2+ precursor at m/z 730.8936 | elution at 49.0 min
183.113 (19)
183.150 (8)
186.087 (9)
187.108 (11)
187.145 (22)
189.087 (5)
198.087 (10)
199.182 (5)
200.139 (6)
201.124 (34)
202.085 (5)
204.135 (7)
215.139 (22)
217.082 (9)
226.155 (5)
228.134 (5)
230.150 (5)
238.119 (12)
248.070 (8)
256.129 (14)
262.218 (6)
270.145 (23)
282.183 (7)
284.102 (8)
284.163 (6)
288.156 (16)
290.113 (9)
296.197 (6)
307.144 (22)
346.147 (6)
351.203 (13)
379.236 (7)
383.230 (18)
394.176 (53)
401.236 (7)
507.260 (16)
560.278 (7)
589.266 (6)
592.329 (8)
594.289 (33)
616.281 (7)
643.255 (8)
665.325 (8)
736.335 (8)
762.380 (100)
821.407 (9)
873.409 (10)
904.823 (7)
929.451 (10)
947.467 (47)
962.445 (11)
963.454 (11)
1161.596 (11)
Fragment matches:
mz,ion
307.144,y2 +C(cam)K
394.176,y3 +S
507.260,y4 +I
594.289,y5 +S
665.325,y6 +A
762.380,y7 +P
947.467,y9 +GQ
1161.596,y11 +TI
201.124,b2 +LS
401.236,b4 +VT
290.113,y2-NH3
873.409,y8-NH3
929.451,y9-H2O
183.113,b2-H2O
282.183,b3-H2O
383.230,b4-H2O
186.087,internal GQ
187.108,internal SV
187.145,internal TI-CO
215.139,internal TI
238.119,internal PAS-H2O
248.070,internal SC(cam)
256.129,internal PAS
270.145,internal SVT-H2O
288.156,internal SVT
616.281,internal PASISC(cam)
Best candidate: LSVTIGQPASISC(cam)K
Est. probability: 0.99
Theoretical neutral mass: 1459.7705 Da
Precursor error: +1.5 ppm
Share of listed intensity explained: 74%
Bond coverage: 10 of 13
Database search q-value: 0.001
Neutral mass: 1459.773 Da
Peptide ends: one end was not made by the enzyme

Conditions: Digestion enzyme: trypsin. Note that the data were acquired on Q Exactive with HCD fragmentation.